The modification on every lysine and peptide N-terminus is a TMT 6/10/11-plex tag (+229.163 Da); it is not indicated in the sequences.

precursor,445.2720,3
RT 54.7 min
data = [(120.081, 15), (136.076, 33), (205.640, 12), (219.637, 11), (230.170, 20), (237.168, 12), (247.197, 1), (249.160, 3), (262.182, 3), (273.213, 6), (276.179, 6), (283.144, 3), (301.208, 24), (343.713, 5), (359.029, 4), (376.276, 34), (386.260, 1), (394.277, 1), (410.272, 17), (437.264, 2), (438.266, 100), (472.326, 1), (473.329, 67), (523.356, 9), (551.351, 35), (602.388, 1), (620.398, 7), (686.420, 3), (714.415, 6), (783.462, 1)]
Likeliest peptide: AHLYFPK [99%]
PTMs: only the fixed ones | Molecular formula: C60[13C]8H102N12[15N]2O13 | Precursor error: -1.4 ppm | Matched intensity: 92% | Backbone bonds with an ion: 6 of 6 | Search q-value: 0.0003 | Protein match: E2 ubiquitin-conjugating enzyme (BcDNA:RE63412, Q8SYG3) | Measured neutral mass: 1332.794 Da | Order not fixed by the main ion series: none
Peaks accounted for: 376.276 [y(1)] | 473.329 [y(2)] | 237.168 [y(2)++] | 620.398 [y(3)] | 783.462 [y(4)] | 301.208 [b(1)] | 438.266 [b(2)] | 219.637 [b(2)++] | 551.351 [b(3)] | 276.179 [b(3)++] | 714.415 [b(4)] | 602.388 [y(3)-H2O] | 273.213 [a(1)] | 410.272 [a(2)] | 523.356 [a(3)] | 686.420 [a(4)] | 120.081 [immonium F] | 136.076 [immonium Y] | 230.170 [whole tag]

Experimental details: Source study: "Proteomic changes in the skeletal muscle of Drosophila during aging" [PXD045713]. Species: Drosophila melanogaster. The sample: run type: fraction series; strain: w1118; material: thorax (skeletal muscle), male; mixed conditions: age 1 week and 8 weeks; fraction: 13. Proteolytic enzyme: trypsin. Tandem mass spectra were obtained on Orbitrap Fusion by means of HCD fragmentation.